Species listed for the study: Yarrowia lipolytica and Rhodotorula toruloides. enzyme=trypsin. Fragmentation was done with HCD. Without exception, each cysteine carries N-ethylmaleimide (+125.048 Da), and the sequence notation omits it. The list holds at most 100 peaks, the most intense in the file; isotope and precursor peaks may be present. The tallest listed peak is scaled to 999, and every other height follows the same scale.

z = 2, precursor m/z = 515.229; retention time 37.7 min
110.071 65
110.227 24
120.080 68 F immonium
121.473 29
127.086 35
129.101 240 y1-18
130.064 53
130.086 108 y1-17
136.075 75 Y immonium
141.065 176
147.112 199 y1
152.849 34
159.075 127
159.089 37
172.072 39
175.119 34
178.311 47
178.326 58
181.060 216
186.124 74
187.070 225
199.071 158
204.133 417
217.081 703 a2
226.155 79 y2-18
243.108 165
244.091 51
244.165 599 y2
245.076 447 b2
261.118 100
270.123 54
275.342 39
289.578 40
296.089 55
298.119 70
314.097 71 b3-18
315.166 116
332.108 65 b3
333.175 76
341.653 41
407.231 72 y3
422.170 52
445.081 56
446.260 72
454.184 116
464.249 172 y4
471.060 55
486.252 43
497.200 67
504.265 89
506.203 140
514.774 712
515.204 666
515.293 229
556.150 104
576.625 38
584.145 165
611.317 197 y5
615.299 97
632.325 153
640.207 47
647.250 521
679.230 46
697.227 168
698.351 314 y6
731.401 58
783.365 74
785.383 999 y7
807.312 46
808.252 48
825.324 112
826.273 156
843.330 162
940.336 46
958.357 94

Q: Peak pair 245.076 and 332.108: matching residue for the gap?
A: The observed gap, 87.032, agrees with the residue mass of serine (S), 87.032.

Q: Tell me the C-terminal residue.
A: Lysine [K].

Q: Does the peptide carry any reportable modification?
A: None.

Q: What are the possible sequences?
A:
- DESSFGYPK 0.99